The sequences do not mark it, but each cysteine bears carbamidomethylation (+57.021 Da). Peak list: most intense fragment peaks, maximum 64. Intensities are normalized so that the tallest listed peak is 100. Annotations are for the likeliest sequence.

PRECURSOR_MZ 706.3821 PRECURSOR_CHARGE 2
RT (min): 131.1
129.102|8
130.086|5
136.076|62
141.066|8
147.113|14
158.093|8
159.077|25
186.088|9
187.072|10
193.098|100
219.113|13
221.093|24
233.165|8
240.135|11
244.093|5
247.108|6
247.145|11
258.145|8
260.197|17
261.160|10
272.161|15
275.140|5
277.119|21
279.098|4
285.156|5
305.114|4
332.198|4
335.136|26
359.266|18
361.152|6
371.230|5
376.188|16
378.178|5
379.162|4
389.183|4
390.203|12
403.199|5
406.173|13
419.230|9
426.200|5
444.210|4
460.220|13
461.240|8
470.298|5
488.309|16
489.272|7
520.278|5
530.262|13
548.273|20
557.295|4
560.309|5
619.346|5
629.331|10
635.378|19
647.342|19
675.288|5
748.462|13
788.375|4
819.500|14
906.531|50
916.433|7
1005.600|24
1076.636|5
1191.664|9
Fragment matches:
129.102,y1-18
130.086,y1-17
136.076,immonium Y
141.066,SA-18 internal
147.113,y1
158.093,NA-28 internal
159.077,SA internal
186.088,NA internal
193.098,a2
221.093,b2
233.165,LF-28 internal
240.135,AVS-18 internal
258.145,AVS internal
260.197,y2
261.160,LF internal
272.161,SAL internal
277.119,FE internal
285.156,NAV internal
332.198,ALF internal
335.136,b3
359.266,y3
371.230,VSAL internal
376.188,FEV internal
378.178,a4
390.203,LFE internal
406.173,b4
419.230,SALF internal
461.240,ALFE internal
470.298,y4-18
488.309,y4
489.272,LFEV internal
635.378,y5
748.462,y6
819.500,y7
906.531,y8
1005.600,y9
1076.636,y10
Assignment: GYNAVSALFEVLK with an M+1 precursor - 90%
Chemical formula: C66H103N15O19
Theoretical neutral mass: 1409.7555 Da
Share of listed intensity explained: 75%
Cleavages seen: 11 of 12
Protein: Putative dipeptidase (pepD2, D5RFX7)
Position in protein: 260-272
Species: Fusobacterium nucleatum

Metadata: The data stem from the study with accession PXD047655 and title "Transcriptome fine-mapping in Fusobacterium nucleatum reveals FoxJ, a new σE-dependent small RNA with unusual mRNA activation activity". The biological source of the sample is Fusobacterium nucleatum subsp. nucleatum ATCC 23726. The protease used was trypsin. How were the spectra acquired? On Orbitrap Fusion, using HCD.